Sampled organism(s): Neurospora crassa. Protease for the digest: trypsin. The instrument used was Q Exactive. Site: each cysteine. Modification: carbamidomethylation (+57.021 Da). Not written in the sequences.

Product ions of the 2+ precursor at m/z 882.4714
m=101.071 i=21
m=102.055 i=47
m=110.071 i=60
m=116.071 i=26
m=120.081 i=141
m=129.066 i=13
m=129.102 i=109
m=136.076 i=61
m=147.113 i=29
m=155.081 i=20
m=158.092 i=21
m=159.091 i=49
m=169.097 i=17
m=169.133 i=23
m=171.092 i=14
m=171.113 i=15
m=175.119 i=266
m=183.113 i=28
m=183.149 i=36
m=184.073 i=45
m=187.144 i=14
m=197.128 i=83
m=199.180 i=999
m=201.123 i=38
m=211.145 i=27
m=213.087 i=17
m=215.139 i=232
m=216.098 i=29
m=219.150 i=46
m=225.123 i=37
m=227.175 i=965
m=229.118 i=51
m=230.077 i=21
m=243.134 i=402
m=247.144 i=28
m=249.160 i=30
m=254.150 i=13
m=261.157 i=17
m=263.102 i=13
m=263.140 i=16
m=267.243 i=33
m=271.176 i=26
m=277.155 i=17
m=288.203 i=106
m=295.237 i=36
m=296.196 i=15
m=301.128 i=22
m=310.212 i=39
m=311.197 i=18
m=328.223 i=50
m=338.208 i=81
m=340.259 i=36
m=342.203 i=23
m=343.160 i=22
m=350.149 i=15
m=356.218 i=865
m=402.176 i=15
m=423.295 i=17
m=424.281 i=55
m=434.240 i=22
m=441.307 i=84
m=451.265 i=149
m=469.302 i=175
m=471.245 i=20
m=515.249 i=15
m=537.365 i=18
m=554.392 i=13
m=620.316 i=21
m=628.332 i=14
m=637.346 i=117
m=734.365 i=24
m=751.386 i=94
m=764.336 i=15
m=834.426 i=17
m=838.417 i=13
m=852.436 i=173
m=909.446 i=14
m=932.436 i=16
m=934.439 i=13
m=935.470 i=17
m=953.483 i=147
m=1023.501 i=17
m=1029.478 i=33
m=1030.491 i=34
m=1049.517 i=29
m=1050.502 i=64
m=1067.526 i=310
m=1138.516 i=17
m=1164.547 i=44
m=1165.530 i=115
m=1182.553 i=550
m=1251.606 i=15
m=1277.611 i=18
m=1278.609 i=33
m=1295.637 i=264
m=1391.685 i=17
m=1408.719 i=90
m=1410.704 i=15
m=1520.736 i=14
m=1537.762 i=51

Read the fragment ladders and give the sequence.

With m/z 882.4714 and charge 2+, the precursor has a neutral mass of 1762.928 Da.

The y series is read from the C-terminus and starts from water plus a proton (19.018):
y1 175.119: +156.101 = R
y2 288.203: +113.084 = L/I
y3 451.265: +163.062 = Y
y4 637.346: +186.081 = W
y5 751.386: +114.040 = N
y6 852.436: +101.050 = T
y7 953.483: +101.047 = T
y8 1067.526: +114.043 = N
y9 1182.553: +115.027 = D
y10 1295.637: +113.084 = L/I
y11 1408.719: +113.082 = L/I
y12 1537.762: +129.043 = E
From the last y ion up to MH+: 226.17 = a mass that would fit L/I + L/I

b ions: N-terminus first, starting mass one proton (1.007):
b2 227.175: +226.168 = a mass that would fit L/I + L/I
b3 356.218: +129.043 = E
b4 469.302: +113.084 = L/I

Reading, N- to C-terminus: <gap 226.168>ELLDNTTNWYLR (unresolved stretches are given as masses). Read L as L or I.

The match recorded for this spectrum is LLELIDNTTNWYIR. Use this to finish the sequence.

Gap 226.168 -> LL (226.168)
Total: 1762.925 Da calculated, 1762.928 Da from the precursor.

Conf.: 99%
Peak identities: 102.055 Imm-E | 136.076 Imm-Y | 158.092 y1-NH3 | 159.091 Imm-W | 175.119 y1 | 199.180 a2 | 201.123 internal-ID-CO | 215.139 internal-LE-CO | 216.098 internal-NT | 225.123 internal-LE-H2O | 227.175 b2 | 229.118 internal-ID | 230.077 internal-DN | 243.134 internal-LE | 249.160 internal-YI-CO | 271.176 y2-NH3 | 277.155 internal-YI | 288.203 y2 | 301.128 internal-NW | 328.223 a3 | 338.208 b3-H2O | 342.203 internal-LID | 343.160 internal-IDN | 350.149 internal-WY | 356.218 b3 | 402.176 internal-TNW | 434.240 y3-NH3 | 441.307 a4 | 451.265 y3 | 469.302 b4 | 471.245 internal-ELID | 620.316 y4-NH3 | 637.346 y4 | 734.365 y5-NH3 | 751.386 y5 | 834.426 y6-H2O | 852.436 y6 | 935.470 y7-H2O | 953.483 y7 | 1049.517 y8-H2O | 1050.502 y8-NH3 | 1067.526 y8 | 1164.547 y9-H2O | 1165.530 y9-NH3 | 1182.553 y9 | 1278.609 y10-NH3 | 1295.637 y10 | 1391.685 y11-NH3 | 1408.719 y11 | 1520.736 y12-NH3 | 1537.762 y12